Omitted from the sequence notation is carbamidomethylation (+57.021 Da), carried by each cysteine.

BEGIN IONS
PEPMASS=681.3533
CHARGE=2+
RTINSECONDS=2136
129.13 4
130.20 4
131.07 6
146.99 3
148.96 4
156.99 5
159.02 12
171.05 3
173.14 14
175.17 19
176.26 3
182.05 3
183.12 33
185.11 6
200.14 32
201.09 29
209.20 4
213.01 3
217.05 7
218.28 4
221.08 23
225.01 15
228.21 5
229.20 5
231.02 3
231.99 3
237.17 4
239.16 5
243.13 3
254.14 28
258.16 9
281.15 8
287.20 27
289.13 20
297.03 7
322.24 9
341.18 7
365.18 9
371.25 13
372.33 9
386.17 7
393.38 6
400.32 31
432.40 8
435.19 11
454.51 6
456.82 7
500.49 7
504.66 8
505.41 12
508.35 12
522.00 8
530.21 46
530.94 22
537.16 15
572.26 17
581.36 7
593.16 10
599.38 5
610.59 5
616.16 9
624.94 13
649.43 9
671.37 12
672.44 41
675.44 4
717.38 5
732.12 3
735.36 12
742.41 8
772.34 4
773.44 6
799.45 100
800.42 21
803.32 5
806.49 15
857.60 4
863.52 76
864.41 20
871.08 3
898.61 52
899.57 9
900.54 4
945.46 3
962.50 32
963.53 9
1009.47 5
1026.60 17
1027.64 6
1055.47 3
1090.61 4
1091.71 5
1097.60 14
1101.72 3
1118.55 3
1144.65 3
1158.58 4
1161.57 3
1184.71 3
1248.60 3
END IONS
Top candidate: LSAQVGAYHLM(+15.99)R
Confidence: confident
Modified residues: oxidation on M11 | Theoretical neutral mass: 1360.6922 Da | Precursor error: -0.1 ppm | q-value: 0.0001 | Protein's organism: Mycolicibacterium smegmatis | Precursor neutral mass: 1360.692 Da
Fragment ions:
y1 +R: 175.17
y2 +M(+15.99): 322.24
y3 +L: 435.19
y4 +H: 572.26
y5 +Y: 735.36
y6 +A: 806.49
y7 +G: 863.52
y8 +V: 962.50
y9 +Q: 1090.61
y10 +A: 1161.57
y11 +S: 1248.60
y11^2+: 624.94
b4: 400.32
y5-H2O: 717.38
y8-NH3: 945.46
y10-NH3: 1144.65
b2-H2O: 183.12
b3-H2O: 254.14
b8-H2O: 772.34
b8-NH3: 773.44
a2: 173.14
p-H2O^2+: 672.44
y7 iso1: 864.41
y8 iso1: 963.53

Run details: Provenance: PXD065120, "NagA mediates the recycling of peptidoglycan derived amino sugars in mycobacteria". The sample comes from Mycolicibacterium smegmatis. Experimental condition: material: whole cells; medium: Middlebrook 7H9; time: mid-exponential phase (OD600 0.8); genotype: nagA deletion mutant. Proteolysis: trypsin. The experiment used Orbitrap Fusion as its mass spectrometer. MS2 resolution: low (0.5 m/z tolerance).